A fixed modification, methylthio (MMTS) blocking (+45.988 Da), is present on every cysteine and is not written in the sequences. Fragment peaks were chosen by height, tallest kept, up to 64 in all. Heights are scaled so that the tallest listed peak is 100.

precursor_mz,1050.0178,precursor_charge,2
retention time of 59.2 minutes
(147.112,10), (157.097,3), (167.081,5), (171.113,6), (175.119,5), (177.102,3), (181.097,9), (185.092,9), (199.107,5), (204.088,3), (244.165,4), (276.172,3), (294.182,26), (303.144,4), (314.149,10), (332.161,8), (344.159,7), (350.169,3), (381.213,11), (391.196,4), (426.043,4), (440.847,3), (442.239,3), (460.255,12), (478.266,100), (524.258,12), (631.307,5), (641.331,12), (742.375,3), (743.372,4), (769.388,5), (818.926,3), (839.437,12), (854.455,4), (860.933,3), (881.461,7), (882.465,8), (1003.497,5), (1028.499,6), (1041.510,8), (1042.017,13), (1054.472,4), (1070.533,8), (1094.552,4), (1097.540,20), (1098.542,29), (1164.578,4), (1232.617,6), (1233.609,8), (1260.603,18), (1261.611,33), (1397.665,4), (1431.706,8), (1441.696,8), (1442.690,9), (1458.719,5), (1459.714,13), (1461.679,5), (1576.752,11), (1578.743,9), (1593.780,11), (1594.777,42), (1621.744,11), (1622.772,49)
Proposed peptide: GFYRPFISEYPTYPSFK
Confidence: very high
Formula: C104H139N21O26 | Calculated mass: 2098.0200 Da | Precursor mass error: +0.5 ppm | Bond coverage: 10 of 16 | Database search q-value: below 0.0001 | Protein's organism: Diaphorina citri | Precursor neutral mass: 2098.021 Da | Residues the ladder does not order: G1-R4, P5-I7, S8-E9
Fragment annotation:
ion	m/z
y1	147.112
internal PS-28	157.097
internal PS-18	167.081
internal PT-28	171.113
a2	177.102
internal PT-18	181.097
internal PS	185.092
internal PT	199.107
y2-18	276.172
y2	294.182
internal PSF-18	314.149
internal PSF	332.161
y3	381.213
y4-18	460.255
y4	478.266
b4	524.258
y5	641.331
y6	742.375
y7	839.437
b7	881.461
parent-17^2	1041.510
parent-17^2 iso1	1042.017
b9	1097.540
b10	1260.603
b12-17	1441.696
b12-17 iso1	1442.690
b12	1458.719
y12-17	1461.679
a13	1593.780
b13	1621.744

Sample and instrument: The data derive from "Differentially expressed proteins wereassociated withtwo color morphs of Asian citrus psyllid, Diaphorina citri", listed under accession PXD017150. The sample derives from Diaphorina citri. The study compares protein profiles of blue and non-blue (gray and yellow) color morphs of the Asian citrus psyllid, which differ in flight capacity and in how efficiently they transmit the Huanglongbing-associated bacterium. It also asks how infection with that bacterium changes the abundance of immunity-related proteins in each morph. Protease: trypsin. The experiment used Q Exactive as its mass spectrometer.